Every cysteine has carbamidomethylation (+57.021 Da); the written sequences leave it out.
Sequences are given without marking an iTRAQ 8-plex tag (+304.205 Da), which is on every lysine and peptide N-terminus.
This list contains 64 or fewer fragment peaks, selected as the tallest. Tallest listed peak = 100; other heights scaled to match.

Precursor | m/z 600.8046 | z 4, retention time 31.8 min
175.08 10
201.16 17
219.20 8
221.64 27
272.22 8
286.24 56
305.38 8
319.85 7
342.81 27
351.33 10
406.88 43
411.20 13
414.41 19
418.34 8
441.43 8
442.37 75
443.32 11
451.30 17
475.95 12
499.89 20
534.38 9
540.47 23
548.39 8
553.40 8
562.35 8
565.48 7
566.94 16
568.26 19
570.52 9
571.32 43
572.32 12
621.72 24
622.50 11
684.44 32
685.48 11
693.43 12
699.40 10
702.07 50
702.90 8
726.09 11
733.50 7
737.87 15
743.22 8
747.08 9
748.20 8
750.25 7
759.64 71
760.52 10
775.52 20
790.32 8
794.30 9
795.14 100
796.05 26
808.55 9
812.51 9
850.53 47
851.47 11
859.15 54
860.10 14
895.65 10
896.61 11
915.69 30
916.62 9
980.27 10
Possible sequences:
1) HELQAN(+0.98)CYEEVKDR	98%
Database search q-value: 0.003; Source protein: Cofilin-1 (Cfl1, P45592); Residues: 133-146; Observed mass: 2399.189 Da
Peak assignments: 175.08 -> y1, 221.64 -> b1^2, 272.22 -> y2-H2O, 286.24 -> b2^2, 342.81 -> b3^2, 406.88 -> b4^2, 442.37 -> b1 or b5^2, 475.95 -> y5^2, 499.89 -> b6^2, 540.47 -> y6^2, 553.40 -> b2-H2O, 571.32 -> b2, 572.32 -> b2 isotope, 621.72 -> y7^2, 684.44 -> b3, 685.48 -> b3 isotope, 702.07 -> y8^2, 726.09 -> b9^2, 759.64 -> y9^2, 790.32 -> b10^2, 795.14 -> y10^2, 812.51 -> b4, 859.15 -> y11^2, 915.69 -> y12^2, 980.27 -> y13^2

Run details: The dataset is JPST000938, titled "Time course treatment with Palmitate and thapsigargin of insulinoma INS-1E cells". The sample is from Rattus rattus. Conditions of this sample: material: INS-1E insulinoma cells; strain: INS-1E. Proteins were subjected to digestion with trypsin. The instrument in this experiment was LTQ Orbitrap Velos; ions were fragmented by CID. MS2 resolution: low (0.5 m/z tolerance).